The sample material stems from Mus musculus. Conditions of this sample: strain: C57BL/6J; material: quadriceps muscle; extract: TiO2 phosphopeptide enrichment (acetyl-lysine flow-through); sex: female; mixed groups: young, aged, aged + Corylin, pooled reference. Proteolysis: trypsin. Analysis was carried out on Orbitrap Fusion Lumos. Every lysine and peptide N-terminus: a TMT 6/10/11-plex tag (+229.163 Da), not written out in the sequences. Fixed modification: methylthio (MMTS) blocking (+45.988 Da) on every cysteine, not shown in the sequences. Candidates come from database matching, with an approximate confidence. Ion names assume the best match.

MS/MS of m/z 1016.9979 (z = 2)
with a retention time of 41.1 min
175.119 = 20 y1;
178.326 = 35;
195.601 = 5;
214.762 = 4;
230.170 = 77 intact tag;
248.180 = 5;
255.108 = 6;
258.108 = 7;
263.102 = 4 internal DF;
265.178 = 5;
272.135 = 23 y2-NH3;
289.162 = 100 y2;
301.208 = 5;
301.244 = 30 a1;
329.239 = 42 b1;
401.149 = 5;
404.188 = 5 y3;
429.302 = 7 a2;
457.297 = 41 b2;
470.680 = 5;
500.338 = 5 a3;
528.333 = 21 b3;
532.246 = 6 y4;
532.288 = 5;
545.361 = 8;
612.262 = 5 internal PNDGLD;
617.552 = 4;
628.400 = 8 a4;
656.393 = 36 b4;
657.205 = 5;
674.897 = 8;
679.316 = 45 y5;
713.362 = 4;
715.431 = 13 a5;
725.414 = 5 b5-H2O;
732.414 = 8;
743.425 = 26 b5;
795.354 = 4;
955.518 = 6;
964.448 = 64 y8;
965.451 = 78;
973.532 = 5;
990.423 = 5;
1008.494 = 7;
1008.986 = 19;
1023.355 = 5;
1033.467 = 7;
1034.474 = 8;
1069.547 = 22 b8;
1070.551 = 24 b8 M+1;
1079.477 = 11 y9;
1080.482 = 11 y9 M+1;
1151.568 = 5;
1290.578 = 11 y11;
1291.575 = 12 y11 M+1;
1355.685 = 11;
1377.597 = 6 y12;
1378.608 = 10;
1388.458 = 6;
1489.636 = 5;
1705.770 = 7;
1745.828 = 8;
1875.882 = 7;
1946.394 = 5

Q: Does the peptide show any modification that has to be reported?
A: No.

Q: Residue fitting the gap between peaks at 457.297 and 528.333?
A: The difference is 71.036, which corresponds to alanine (A), residue mass 71.037.

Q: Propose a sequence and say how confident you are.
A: VQAQSPNDGLDFQDNR (0.99)

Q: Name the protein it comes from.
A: Sialidase-2 (Neu2, Q9JMH3), residues 244 to 259.

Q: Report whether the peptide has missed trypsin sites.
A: No site was missed.

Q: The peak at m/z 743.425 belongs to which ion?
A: The signal at m/z 743.425 is annotated b5: the first 5 residues (VQAQS), charge 1+.